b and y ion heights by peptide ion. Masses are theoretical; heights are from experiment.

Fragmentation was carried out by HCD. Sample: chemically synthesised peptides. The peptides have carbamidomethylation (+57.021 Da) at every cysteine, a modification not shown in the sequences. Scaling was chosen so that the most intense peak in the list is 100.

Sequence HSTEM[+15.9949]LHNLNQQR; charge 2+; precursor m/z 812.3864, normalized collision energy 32
909.465 (100.0) <y7>
772.406 (92.3) <y6>
225.098 (74.7) <b2>
743.857 (50.1) <y12 2+>
545.279 (35.9) <y4>
175.119 (30.0) <y1>
1022.549 (29.1) <y8>
658.363 (21.5) <y5>
602.224 (21.4) <b5>
700.341 (17.8) <y11 2+>
966.410 (16.8) <b8>
1079.494 (14.9) <b9>
725.331 (14.9) <b12 2+>
1486.707 (14.7) <y12>
455.188 (14.3) <b4>
585.296 (13.5) <y9 2+>
303.178 (12.7) <y2>

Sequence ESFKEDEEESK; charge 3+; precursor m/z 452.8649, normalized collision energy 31
234.145 (100.0) <y2>
492.230 (60.7) <y4>
497.222 (53.5) <y8 2+>
147.113 (47.8) <y1>
363.187 (43.9) <y3>
570.756 (28.6) <y9 2+>
621.273 (28.5) <y5>
865.342 (25.0) <y7>
736.300 (17.5) <y6>
614.272 (15.2) <y10 2+>
217.082 (11.7) <b2>
182.097 (4.1) <y3 2+>

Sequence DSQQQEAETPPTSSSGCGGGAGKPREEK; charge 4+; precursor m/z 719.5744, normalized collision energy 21
620.295 (100.0) <y19 3+>
929.939 (23.9) <y19 2+>
881.413 (21.1) <y18 2+>
1017.412 (15.5) <b9>
653.978 (11.1) <y20 3+>
916.364 (6.7) <b8>
716.285 (4.7) <b6>
782.363 (3.9) <y16 2+>
459.183 (3.5) <b4>
787.322 (3.5) <b7>
587.242 (3.1) <b5>
738.847 (2.8) <y15 2+>
806.371 (2.5) <y24 3+>
980.463 (2.5) <y20 2+>
763.685 (2.5) <y23 3+>
849.058 (2.0) <y25 3+>
651.815 (2.0) <y13 2+>
832.886 (1.9) <y17 2+>
695.331 (1.9) <y14 2+>
203.066 (1.2) <b2>
587.944 (1.1) <y18 3+>
331.125 (1.1) <b3>
1044.984 (1.0) <y21 2+>
696.992 (1.0) <y21 3+>
891.744 (0.7) <y26 3+>
1080.503 (0.4) <y22 2+>
521.911 (0.3) <y16 3+>
623.304 (0.3) <y12 2+>
276.155 (0.2) <y2>

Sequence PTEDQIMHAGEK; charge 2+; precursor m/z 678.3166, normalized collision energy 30
1258.573 (100.0) <y11>
1157.526 (99.5) <y10>
541.273 (91.7) <y5>
672.313 (86.5) <y6>
1028.483 (84.5) <y9>
629.790 (83.3) <y11 2+>
443.177 (81.8) <b4>
333.177 (42.2) <y3>
199.108 (40.3) <b2>
457.232 (37.3) <y8 2+>
913.456 (35.8) <y8>
147.113 (24.8) <y1>

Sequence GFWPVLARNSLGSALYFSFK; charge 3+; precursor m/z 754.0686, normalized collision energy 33
935.515 (100.0) <y17 2+>
837.454 (19.2) <y15 2+>
381.213 (13.2) <y3>
886.988 (10.5) <y16 2+>
1019.520 (9.9) <y9>
528.282 (9.7) <y4>
691.345 (8.5) <y5>
1028.554 (8.1) <y18 2+>
147.113 (8.0) <y1>
294.181 (7.8) <y2>
780.912 (7.7) <y14 2+>
927.520 (7.2) <b8>
391.176 (6.0) <b3>
804.429 (4.7) <y6>
875.466 (4.1) <y7>
205.097 (3.4) <b2>
962.498 (2.5) <y8>

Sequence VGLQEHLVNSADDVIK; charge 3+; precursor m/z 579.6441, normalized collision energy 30
819.428 (100.0) <y15 2+>
861.431 (30.7) <y8>
790.918 (26.8) <y14 2+>
960.500 (17.1) <y9>
777.425 (16.3) <b7>
147.113 (15.9) <y1>
747.388 (15.4) <y7>
734.376 (14.3) <y13 2+>
157.097 (13.1) <b2>
260.197 (13.1) <y2>
664.341 (12.4) <b6>
660.356 (10.5) <y6>
589.319 (10.1) <y5>
605.825 (9.1) <y11 2+>
389.216 (8.1) <b7 2+>
474.292 (7.9) <y4>
670.346 (7.5) <y12 2+>
1073.584 (6.9) <y10>
359.265 (6.4) <y3>
332.674 (5.7) <b6 2+>
689.833 (5.4) <b13 2+>
876.494 (4.7) <b8>
1378.660 (4.6) <b13>
1210.643 (3.9) <y11>
270.181 (3.8) <b3>
495.772 (3.0) <b9 2+>
438.751 (2.7) <b8 2+>
539.288 (2.5) <b10 2+>
480.753 (1.9) <y9 2+>
739.368 (1.7) <b14 2+>
632.320 (1.7) <b12 2+>
1339.685 (1.5) <y12>
431.219 (1.2) <y8 2+>
527.282 (1.1) <b5>
398.240 (1.0) <b4>

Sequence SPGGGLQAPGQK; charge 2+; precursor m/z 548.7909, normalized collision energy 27
505.275 (100.0) <y11 2+>
429.246 (51.8) <y4>
912.490 (38.8) <y10>
500.283 (22.9) <y5>
185.092 (22.7) <b2>
628.341 (18.3) <y6>
668.336 (17.1) <b8>
855.468 (12.8) <y9>
242.114 (11.2) <b3>
469.241 (10.5) <b6>
798.447 (9.9) <y8>
597.299 (9.0) <b7>
147.113 (8.4) <y1>
299.135 (7.5) <b4>
741.425 (6.3) <y7>
356.156 (4.8) <b5>
456.749 (4.7) <y10 2+>
332.193 (4.2) <y3>
950.469 (3.8) <b11>
275.171 (1.7) <y2>
765.389 (1.4) <b9>
822.410 (1.3) <b10>
1009.543 (1.0) <y11>
428.238 (0.8) <y9 2+>
371.216 (0.7) <y7 2+>
399.727 (0.6) <y8 2+>

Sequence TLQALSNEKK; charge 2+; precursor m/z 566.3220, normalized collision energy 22
459.256 (100.0) <y8 2+>
917.505 (43.3) <y8>
789.446 (41.0) <y7>
215.139 (39.1) <b2>
605.325 (28.4) <y5>
275.208 (22.4) <y2>
343.198 (21.4) <b3>
718.409 (20.0) <y6>
414.235 (15.8) <b4>
515.798 (13.3) <y9 2+>
857.436 (11.8) <b8>
147.113 (9.5) <y1>
527.319 (7.9) <b5>
518.293 (5.3) <y4>
985.531 (4.1) <b9>
614.351 (1.8) <b6>
404.250 (1.5) <y3>
728.394 (1.0) <b7>

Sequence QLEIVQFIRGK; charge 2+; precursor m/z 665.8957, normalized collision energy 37
847.515 (100.0) <y7>
748.446 (84.6) <y6>
1089.641 (79.3) <y9>
960.599 (51.6) <y8>
620.388 (42.8) <y5>
371.193 (34.8) <b3>
242.150 (26.7) <b2>
360.235 (16.2) <y3>
473.319 (15.6) <y4>
592.843 (7.1) <b10 2+>
1202.726 (6.8) <y10>
545.324 (4.9) <y9 2+>
424.261 (4.7) <y7 2+>
204.134 (4.2) <y2>
484.277 (3.5) <b4>
147.113 (2.2) <y1>
480.803 (2.0) <y8 2+>
374.727 (1.9) <y6 2+>
858.472 (1.8) <b7>
1184.679 (1.3) <b10>
601.866 (1.0) <y10 2+>
971.556 (1.0) <b8>

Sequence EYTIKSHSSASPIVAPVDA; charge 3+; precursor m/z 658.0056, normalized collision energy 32
401.203 (100.0) <y4>
701.354 (96.3) <b13 2+>
205.082 (68.1) <y2>
644.812 (44.3) <b12 2+>
750.888 (38.3) <b14 2+>
786.407 (31.1) <b15 2+>
596.286 (28.1) <b11 2+>
472.240 (24.5) <y5>
1191.564 (21.1) <b11>
394.161 (18.8) <b3>
293.113 (18.0) <b2>
733.386 (7.7) <y15 2+>
304.150 (7.4) <y3>
1104.532 (7.0) <b10>
507.245 (3.2) <b4>
859.431 (3.1) <b7>
430.219 (2.3) <b7 2+>

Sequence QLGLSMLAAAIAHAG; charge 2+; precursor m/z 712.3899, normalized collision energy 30
1012.524 (100.0) <y11>
681.368 (92.2) <y8>
1182.630 (91.7) <y13>
284.135 (76.7) <y3>
794.452 (60.7) <y9>
355.172 (59.7) <y4>
242.150 (58.5) <b2>
539.294 (55.3) <y6>
299.171 (49.9) <b3>
925.492 (47.3) <y10>
610.331 (46.6) <y7>
468.257 (30.5) <y5>
412.255 (27.0) <b4>
1125.609 (15.9) <y12>

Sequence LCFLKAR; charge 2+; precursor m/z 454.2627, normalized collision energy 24
634.404 (100.0) <y5>
397.721 (67.6) <y6 2+>
274.122 (40.6) <b2>
487.335 (23.2) <y4>
794.434 (18.8) <y6>
374.251 (14.1) <y3>
421.190 (10.9) <b3>
317.705 (9.4) <y5 2+>
246.156 (6.8) <y2>
175.119 (4.0) <y1>
534.274 (2.2) <b4>
733.407 (1.5) <b6>
662.369 (0.3) <b5>